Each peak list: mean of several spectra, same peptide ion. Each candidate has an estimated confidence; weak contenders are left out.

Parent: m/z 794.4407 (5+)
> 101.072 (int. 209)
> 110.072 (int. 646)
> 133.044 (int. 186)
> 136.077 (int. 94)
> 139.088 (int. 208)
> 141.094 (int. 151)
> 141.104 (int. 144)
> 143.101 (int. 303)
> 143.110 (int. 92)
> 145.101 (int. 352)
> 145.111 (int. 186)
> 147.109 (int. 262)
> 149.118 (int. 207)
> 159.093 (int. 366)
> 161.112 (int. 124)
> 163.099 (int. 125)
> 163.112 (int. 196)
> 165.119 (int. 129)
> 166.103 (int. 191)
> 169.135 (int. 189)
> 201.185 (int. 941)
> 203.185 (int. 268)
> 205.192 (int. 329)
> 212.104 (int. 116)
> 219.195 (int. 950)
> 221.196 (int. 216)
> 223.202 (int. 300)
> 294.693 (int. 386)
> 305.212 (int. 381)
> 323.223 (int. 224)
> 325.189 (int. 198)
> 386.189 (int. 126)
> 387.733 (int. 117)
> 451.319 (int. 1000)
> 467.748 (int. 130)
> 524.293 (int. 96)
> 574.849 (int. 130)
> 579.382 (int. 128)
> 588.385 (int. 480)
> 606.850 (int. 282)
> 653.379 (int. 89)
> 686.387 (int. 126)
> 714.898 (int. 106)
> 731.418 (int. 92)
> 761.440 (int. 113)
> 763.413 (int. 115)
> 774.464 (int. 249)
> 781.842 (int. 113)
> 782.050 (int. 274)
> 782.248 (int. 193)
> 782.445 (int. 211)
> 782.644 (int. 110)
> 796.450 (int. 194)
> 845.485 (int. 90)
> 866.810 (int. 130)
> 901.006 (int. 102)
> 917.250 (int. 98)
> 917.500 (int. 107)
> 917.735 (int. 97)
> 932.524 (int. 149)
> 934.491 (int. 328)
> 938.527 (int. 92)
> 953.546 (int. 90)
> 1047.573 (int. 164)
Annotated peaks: [(451.319, "y1+ +K(itraq8)"), (588.385, "y2+ +H"), (294.693, "y2++"), (774.464, "y3+ +W"), (387.733, "y3++"), (934.491, "y4+ +C(cam)"), (467.748, "y4++"), (1047.573, "y5+ +I"), (524.293, "y5++"), (686.387, "y8++ +PVQ"), (714.898, "y9++ +G"), (606.850, "b6++"), (325.189, "int. PNL"), (101.072, "imm. Q"), (110.072, "imm. H"), (133.044, "imm. C(cam)"), (159.093, "imm. W"), (305.212, "intact tag")]
Proposed peptides:
1) (itraq8)-M(ox)EAAGK(itraq8)PTNK(itraq8)PNLVC(cam)GPVQIC(cam)WHK(itraq8)	fairly confident
Calculated mass: 3967.1669 Da
Share of listed intensity explained: 37%
Bond coverage: 8 of 23
Order taken from the database: M1-K6, P7-C15, P17-Q19

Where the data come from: The material is from Escherichia coli. Acquired with HCD fragmentation.